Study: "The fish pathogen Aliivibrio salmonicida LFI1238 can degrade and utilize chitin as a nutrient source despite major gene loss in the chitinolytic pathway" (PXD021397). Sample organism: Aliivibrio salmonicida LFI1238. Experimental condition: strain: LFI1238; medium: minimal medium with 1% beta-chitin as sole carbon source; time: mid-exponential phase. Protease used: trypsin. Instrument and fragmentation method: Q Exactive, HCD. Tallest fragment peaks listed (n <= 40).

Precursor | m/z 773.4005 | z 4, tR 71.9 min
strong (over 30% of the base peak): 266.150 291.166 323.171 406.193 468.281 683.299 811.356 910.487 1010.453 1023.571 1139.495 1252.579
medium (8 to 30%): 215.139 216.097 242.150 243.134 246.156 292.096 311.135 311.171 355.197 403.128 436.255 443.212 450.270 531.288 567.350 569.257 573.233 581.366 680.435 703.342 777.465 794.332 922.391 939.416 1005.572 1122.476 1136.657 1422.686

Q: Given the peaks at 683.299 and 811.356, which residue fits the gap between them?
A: A gap of 128.057 fits glutamine (Q), residue mass 128.059.

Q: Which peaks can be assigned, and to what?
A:
mz,ion
291.166,y_3 +GSK
406.193,y_4 +D
569.257,y_5 +Y
683.299,y_6 +N
811.356,y_7 +Q
939.416,y_8 +Q
1010.453,y_9 +A
1139.495,y_10 +E
1252.579,y_11 +L
1422.686,y_13 +GL
468.281,b_5
581.366,b_6 +L
680.435,b_7 +V
910.487,b_9 +DD
1023.571,b_10 +L
1136.657,b_11 +I
794.332,y_7-NH3
922.391,y_8-NH3
1122.476,y_10-NH3
450.270,b_5-H2O
215.139,internal-LE-CO
216.097,internal-QS
242.150,internal-IQ
243.134,internal-LE
292.096,internal-SGM[Oxidation]
355.197,internal-PASV
443.212,internal-LVDD
567.350,internal-PASVLV

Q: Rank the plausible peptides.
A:
1. LPASVLVDDLIQSGM[Oxidation]IGLLEAQQNYDGSK (confidence 99%)

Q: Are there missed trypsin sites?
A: Count: 0.